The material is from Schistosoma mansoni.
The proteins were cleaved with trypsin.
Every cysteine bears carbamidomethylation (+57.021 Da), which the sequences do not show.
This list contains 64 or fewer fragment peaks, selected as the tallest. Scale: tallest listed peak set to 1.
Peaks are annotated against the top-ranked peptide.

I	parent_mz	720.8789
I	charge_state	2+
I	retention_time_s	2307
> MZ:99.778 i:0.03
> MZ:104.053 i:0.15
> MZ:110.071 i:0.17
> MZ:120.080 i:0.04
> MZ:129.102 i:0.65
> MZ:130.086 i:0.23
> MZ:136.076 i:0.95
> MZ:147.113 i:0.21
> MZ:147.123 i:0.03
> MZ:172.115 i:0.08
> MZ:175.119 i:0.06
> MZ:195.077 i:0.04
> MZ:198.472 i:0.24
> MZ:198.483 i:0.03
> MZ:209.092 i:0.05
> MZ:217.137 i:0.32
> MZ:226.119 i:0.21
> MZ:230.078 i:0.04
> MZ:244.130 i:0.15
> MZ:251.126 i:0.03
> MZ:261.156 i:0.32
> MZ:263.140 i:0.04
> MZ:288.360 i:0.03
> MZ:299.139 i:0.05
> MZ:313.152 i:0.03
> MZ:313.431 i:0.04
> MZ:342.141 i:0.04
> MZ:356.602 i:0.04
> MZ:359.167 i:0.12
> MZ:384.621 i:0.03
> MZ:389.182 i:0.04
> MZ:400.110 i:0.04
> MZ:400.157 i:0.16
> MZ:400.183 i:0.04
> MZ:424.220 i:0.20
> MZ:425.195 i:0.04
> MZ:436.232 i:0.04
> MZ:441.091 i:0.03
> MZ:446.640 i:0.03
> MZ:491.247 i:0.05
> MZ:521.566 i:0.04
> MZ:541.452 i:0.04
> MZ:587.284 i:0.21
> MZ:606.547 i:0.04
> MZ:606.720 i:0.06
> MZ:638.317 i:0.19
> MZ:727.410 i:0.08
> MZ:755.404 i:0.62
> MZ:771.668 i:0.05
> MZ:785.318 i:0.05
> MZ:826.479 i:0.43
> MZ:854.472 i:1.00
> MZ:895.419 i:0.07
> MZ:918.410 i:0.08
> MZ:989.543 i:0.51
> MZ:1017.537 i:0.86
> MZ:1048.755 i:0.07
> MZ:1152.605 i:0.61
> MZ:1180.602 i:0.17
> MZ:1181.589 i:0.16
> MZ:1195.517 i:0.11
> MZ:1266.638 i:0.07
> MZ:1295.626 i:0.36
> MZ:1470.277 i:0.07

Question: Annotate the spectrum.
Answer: 129.102 is y1-18 | 130.086 is y1-17 | 136.076 is imm. Y | 147.113 is y1 | 244.130 is y2-17 | 261.156 is y2 | 263.140 is int VY | 342.141 is b3-17 | 359.167 is b3 | 424.220 is y3 | 587.284 is y4 | 727.410 is a7 | 755.404 is b7 | 826.479 is a8 | 854.472 is b8 | 989.543 is a9 | 1017.537 is b9 | 1152.605 is a10 | 1180.602 is b10

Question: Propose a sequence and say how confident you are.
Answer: SDRLPSVVYYNK (99%)
Further peaks fit a co-eluting peptide: MINDAEQFAASDK [z=2] - 491.247 is y5 | 638.317 is y6 | 895.419 is y8 | 1195.517 is y11